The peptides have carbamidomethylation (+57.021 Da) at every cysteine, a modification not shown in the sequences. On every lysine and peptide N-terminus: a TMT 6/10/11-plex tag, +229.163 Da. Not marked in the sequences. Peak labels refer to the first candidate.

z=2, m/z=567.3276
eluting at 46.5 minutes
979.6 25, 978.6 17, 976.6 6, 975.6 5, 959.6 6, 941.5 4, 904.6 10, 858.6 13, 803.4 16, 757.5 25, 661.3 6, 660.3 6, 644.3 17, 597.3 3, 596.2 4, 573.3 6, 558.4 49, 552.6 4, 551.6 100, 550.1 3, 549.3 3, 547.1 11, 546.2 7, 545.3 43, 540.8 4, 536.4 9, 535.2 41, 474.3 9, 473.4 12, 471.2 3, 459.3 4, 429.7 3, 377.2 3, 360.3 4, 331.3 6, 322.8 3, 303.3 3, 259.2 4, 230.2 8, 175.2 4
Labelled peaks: y1 (175.2), y3 (377.2), y8 (803.4), b1 (331.3), b3 (459.3), b4 (573.3), b5 (644.3), b6 (757.5), b7 (858.6), b8 (959.6), y2-17 (259.2), y4-17 (473.4), b8-18 (941.5), a1 (303.3), a4 (545.3), parent-18^2 (558.4)
Peptide call: TGANALTTR
How sure: 0.99
Modifications: only the fixed ones | Elemental formula: C44[13C]4H85N14[15N]O16 | Precursor mass error: +0.3 ppm | Explained intensity: 42% | Bonds covered: 7 of 8 | From protein: Small ribosomal subunit protein uS2 (PAPYR_6278, A0ABQ8UFG5) | Residues: 405-413 | Species: Paratrimastix pyriformis | Measured neutral mass: 1132.641 Da | Order taken from the database: G2-A3

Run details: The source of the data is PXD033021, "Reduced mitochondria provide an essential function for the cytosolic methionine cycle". Sample: Paratrimastix pyriformis. Experimental condition: material: cells; tmt channels: differential centrifugation subcellular fractions (LOPIT). Protein digestion was performed with trypsin. Recorded with CID fragmentation (instrument: Orbitrap Fusion). Expect fragment mass errors of up to 0.5 m/z.